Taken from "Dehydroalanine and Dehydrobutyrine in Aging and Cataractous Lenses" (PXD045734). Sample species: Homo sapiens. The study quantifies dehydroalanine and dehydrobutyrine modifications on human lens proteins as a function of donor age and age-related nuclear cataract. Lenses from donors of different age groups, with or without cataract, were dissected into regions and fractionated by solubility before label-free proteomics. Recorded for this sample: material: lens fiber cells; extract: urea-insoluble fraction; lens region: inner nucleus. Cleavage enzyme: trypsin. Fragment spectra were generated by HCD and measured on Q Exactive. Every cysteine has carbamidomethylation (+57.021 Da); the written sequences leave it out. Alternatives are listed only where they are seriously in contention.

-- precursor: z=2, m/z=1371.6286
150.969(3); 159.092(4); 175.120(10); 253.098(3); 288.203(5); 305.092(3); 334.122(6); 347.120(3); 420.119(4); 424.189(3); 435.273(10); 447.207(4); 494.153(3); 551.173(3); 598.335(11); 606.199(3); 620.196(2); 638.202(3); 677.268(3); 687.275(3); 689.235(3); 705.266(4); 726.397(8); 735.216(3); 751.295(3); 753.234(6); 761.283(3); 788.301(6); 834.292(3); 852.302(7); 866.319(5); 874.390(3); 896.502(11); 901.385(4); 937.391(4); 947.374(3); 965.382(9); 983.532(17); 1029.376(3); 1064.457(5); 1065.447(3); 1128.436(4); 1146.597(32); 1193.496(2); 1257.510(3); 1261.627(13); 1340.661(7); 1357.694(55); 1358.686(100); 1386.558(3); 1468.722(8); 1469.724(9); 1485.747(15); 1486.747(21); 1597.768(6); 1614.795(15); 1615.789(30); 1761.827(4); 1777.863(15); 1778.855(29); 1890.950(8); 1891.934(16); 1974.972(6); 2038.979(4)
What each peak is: 175.12 -> y1 +R; 288.20 -> y2 +L; 435.27 -> y3 +F; 598.34 -> y4 +Y; 726.40 -> y5 +Q; 896.50 -> y7 +GL; 983.53 -> y8 +S; 1146.60 -> y9 +Y; 1357.69 -> y11 +PN; 1485.75 -> y12 +Q; 1614.80 -> y13 +E; 1777.86 -> y14 +Y; 1890.95 -> y15 +L; 705.27 -> b6; 852.30 -> b7 +M(+15.99); 965.38 -> b8 +L; 1257.51 -> b10 +YE; 1340.66 -> y11-17; 1468.72 -> y12-17; 1597.77 -> y13-17; 788.30 -> b7-64; 834.29 -> b7-18; 901.39 -> b8-64; 947.37 -> b8-18; 1064.46 -> b9-64; 1193.50 -> b10-64; 677.27 -> a6; 937.39 -> a8; 305.09 -> SGC internal; 334.12 -> WM(+15.99) internal; 347.12 -> CW internal; 420.12 -> DSGC internal; 424.19 -> M(+15.99)LY internal; 447.21 -> WM(+15.99)L internal; 494.15 -> CWM(+15.99) internal; 551.17 -> GCWM(+15.99) internal; 159.09 -> immonium W; 1469.72 -> y12-17 13C; 1486.75 -> y12 13C; 1778.86 -> y14 13C
Possible sequences:
1) VDSGCWM(+15.99)LYEQPNYSGLQYFLR [99%]
PTMs: oxidation on M7
Theoretical neutral mass: 2741.2254 Da
Cleavages seen: 14 of 21
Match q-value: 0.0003
Taxon: Homo sapiens
Precursor neutral mass: 2741.243 Da
Order not shown by the fragments: V1-W6, P12-N13, G16-L17